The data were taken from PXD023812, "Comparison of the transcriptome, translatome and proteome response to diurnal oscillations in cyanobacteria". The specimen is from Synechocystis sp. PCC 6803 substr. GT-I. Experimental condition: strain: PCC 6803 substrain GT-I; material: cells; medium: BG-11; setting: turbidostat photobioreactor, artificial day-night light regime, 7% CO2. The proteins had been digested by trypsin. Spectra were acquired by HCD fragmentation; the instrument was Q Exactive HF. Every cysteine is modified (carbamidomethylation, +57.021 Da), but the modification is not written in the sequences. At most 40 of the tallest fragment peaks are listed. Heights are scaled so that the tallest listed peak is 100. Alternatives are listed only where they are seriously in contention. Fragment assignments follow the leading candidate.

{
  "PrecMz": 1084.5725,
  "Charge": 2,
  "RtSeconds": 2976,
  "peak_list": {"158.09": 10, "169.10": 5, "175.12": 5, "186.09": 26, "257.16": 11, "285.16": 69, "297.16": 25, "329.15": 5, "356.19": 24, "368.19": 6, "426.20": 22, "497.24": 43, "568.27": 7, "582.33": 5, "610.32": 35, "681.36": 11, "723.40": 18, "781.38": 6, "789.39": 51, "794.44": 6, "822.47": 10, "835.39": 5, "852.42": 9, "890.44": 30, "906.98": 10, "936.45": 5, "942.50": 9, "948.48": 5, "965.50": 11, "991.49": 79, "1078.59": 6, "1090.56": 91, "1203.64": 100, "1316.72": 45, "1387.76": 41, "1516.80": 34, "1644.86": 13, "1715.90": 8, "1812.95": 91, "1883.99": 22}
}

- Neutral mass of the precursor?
  Taking the proton mass 1.00728 off the m/z and then multiplying by 2 gives 2167.130 Da.

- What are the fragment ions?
  175.12 -> y1+ | 789.39 -> y7+ | 890.44 -> y8+ | 991.49 -> y9+ | 1090.56 -> y10+ | 1203.64 -> y11+ | 1316.72 -> y12+ | 1387.76 -> y13+ | 1516.80 -> y14+ | 1644.86 -> y15+ | 1715.90 -> y16+ | 1812.95 -> y17+ | 906.98 -> y17++ | 1883.99 -> y18+ | 942.50 -> y18++ | 186.09 -> b2+ | 285.16 -> b3+ | 356.19 -> b4+ | 781.38 -> b8+ | 852.42 -> b9+ | 965.50 -> b10+ | 1078.59 -> b11+ | 835.39 -> b9-NH3+ | 948.48 -> b10-NH3+ | 158.09 -> a2+ | 257.16 -> a3+ | 169.10 -> internal AP | 297.16 -> internal PAQ | 329.15 -> internal AQE | 368.19 -> internal APAQ | 426.20 -> internal PAQE | 497.24 -> internal PAQEA | 610.32 -> internal PAQEAI

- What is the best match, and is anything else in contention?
  NAVAPAQEAIIVTTPEMSAVR, secure, 99%

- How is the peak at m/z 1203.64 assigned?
  What appears at m/z 1203.64 is y11+, namely the last 11 residues (IVTTPEMSAVR), charge 1+.